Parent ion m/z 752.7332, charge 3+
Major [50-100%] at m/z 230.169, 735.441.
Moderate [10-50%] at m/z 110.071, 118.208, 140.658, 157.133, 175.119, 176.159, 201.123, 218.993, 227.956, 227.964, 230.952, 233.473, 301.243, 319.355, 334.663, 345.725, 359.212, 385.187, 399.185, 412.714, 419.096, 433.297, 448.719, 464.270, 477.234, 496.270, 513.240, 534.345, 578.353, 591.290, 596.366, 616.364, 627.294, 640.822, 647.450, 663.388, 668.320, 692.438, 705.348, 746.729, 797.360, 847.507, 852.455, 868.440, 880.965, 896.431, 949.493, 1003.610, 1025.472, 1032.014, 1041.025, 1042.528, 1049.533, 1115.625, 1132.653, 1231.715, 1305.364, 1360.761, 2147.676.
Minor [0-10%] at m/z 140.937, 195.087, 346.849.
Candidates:
* (+229.16)-EHGDEVEVELAETGK(+229.16)R 99%
PTMs: a TMT 6/10/11-plex tag on the N-terminus and a TMT 6/10/11-plex tag on K15; Precursor mass error: -1.0 ppm; Share of listed intensity explained: 49%; Backbone bonds with an ion: 11 of 15; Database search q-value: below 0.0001
Annotation: imm(H) at 110.07; y1 at 175.12; internal HG at 195.09; tag ion at 230.17; b4++ at 334.66; y4++ at 345.73; b1 at 359.21; b5++ at 399.19; b6++ at 448.72; b2 at 496.27; b7++ at 513.24; y9++ at 616.36; b9++ at 627.29; b4 at 668.32; precursor-H2O+++ at 746.73; b5 at 797.36; y13++ at 852.46; a6 at 868.44; y14++ at 880.97; b6 at 896.43; y15++ at 949.49; y7 at 1003.61; b7 at 1025.47; y8-NH3 at 1115.63; y8 at 1132.65; y9 at 1231.72; y10 at 1360.76

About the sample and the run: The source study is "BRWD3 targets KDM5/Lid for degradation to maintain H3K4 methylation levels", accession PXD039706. Organism of origin: Drosophila melanogaster. Experimental condition: material: embryos; time: 18-24 h after egg laying; extract: anti-HA immunoprecipitation; mixed conditions: BRWD3-HA IP and Oregon-R control IP, 3 replicates each. Enzyme used for proteolysis: trypsin. Spectra were acquired by HCD fragmentation; the instrument was Orbitrap Fusion.